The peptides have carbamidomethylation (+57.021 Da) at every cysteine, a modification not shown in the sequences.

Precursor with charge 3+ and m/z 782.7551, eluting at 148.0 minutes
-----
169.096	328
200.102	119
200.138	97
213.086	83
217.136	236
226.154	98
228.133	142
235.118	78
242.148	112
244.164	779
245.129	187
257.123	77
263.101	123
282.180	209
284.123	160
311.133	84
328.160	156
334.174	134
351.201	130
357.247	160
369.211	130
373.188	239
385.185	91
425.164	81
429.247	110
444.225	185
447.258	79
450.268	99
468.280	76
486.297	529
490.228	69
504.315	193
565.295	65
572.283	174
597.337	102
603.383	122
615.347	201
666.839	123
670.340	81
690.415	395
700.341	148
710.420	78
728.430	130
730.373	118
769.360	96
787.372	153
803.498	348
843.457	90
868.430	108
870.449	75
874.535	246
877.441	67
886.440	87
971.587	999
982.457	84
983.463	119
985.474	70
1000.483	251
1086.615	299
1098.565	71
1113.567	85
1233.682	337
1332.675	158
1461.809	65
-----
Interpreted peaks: y2 +PK 244.164, y3 +L 357.247, y4 +F 504.315, y5 +V 603.383, y6 +S 690.415, y7 +L 803.498, y8 +A 874.535, y9 +P 971.587, y9(2+) 486.297, y10 +D 1086.615, y11 +F 1233.682, b2 +ML 245.129, b3 +Q 373.188, b4 +A 444.225, b5 +Q 572.283, b6 +Q 700.341, b7 +S 787.372, b8 +V 886.440, b10 +GG 1000.483, b11 +I 1113.567, y2-H2O 226.154, b7-H2O 769.360, b8-H2O 868.430, b10-NH3 983.463, a2 217.136, PA internal 169.096, QA internal 200.102, DP internal 213.086, GGI internal 228.133, LQ internal 242.148, QQ internal 257.123, FD internal 263.101, PAL internal 282.180, DPA internal 284.123, QAQ internal 328.160, SVF internal 334.174, PALS internal 369.211, LSVF internal 447.258, PALSV internal 468.280, PALSVF internal 615.347
Likeliest peptide: MLQAQQSVGGIFDPALSVFLPK, very strong
Precursor mass error: -0.8 ppm | Intensity explained: 80% | Bonds covered: 18 of 21 | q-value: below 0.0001 | Protein match: Desmoplakin b (LOC115591463, A0A671W225) | Residues: 3801-3822 | Taxon: Sparus aurata | Observed mass: 2345.243 Da | Order taken from the database: M1-L2, P21-K22

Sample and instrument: The sample was taken from Sparus aurata. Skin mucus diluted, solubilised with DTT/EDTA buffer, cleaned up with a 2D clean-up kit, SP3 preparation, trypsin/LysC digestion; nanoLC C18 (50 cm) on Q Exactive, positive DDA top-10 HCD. Proteolysis: trypsin. The spectra were recorded on Q Exactive.